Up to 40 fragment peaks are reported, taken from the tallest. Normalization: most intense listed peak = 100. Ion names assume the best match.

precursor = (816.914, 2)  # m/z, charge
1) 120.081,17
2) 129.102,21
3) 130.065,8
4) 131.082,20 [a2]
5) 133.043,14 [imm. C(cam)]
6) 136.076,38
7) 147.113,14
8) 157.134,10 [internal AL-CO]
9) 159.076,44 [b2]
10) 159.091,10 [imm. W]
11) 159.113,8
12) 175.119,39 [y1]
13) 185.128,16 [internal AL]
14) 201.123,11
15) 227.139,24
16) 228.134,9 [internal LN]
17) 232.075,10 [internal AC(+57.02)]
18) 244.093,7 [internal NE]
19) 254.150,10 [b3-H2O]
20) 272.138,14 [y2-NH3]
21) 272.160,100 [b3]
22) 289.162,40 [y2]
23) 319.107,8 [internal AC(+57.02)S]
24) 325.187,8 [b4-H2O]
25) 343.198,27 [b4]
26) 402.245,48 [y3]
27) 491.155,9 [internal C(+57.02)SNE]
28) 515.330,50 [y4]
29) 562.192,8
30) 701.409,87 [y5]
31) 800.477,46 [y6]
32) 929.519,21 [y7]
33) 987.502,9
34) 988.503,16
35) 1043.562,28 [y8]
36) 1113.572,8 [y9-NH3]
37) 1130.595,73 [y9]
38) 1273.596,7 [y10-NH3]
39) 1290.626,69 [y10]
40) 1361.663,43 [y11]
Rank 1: SALAC(+57.02)SNEVWLLNR (near certain)
Mods: carbamidomethylation on C5; Formula: C70H113N21O22S; Calculated monoisotopic mass: 1631.8090 Da; Share of listed intensity explained: 83%; Cleavages seen: 12 of 13; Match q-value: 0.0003; Precursor neutral mass: 1631.813 Da; Residues whose order the peaks leave open: S1-A2

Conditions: Protease used: trypsin. Precursors were fragmented using HCD; instrument: Q Exactive.